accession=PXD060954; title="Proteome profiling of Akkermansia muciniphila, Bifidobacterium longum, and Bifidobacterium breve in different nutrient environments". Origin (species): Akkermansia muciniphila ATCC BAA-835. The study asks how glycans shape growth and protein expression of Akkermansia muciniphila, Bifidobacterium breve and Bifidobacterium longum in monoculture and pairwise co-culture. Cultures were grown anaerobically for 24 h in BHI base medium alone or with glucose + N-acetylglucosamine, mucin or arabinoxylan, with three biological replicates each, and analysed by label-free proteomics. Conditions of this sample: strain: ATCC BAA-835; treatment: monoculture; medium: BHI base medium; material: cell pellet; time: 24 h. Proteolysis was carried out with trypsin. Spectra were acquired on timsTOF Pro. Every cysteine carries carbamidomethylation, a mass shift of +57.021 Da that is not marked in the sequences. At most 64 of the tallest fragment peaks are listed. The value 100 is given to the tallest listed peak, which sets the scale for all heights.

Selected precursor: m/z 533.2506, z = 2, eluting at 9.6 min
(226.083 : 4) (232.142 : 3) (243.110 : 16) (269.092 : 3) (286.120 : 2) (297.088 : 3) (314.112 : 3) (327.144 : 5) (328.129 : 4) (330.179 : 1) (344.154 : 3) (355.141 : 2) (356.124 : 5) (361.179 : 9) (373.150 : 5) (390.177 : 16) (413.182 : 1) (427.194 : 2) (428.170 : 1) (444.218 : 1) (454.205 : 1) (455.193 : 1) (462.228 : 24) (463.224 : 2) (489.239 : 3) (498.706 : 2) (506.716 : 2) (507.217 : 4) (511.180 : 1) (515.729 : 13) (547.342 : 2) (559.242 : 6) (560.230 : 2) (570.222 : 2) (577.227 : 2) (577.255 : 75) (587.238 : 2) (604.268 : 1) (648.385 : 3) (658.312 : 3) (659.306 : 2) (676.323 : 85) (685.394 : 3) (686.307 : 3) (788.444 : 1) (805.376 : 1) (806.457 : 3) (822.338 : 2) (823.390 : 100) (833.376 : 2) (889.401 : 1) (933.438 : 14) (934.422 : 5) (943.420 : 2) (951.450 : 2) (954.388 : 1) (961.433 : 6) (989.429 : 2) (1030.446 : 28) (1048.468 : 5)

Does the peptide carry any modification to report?
No modification to report.

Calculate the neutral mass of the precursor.
(m/z − 1.00728) × 2 = 1064.487 Da.

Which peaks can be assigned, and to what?
y2 +GR	232.142
y3 +E	361.179
y4 +T	462.228
y5 +D	577.255
y6 +V	676.323
y7 +F	823.390
y8 +Q	951.450
b2 +NQ	243.110
b3 +F	390.177
b4 +V	489.239
b5 +D	604.268
y3-NH3	344.154
y4-H2O	444.218
y5-H2O	559.242
y5-NH3	560.230
y6-H2O	658.312
y6-NH3	659.306
y7-H2O	805.376
y8-H2O	933.438
y8-NH3	934.422
b2-NH3	226.083
b3-NH3	373.150
b5-NH3	587.238

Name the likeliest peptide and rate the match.
#1 NQFVDTEGR (confidence 0.99)

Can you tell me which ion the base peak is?
The signal at m/z 823.390 corresponds to y7, namely the last 7 residues (FVDTEGR), charge 1+.

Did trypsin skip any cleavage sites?
No site was missed.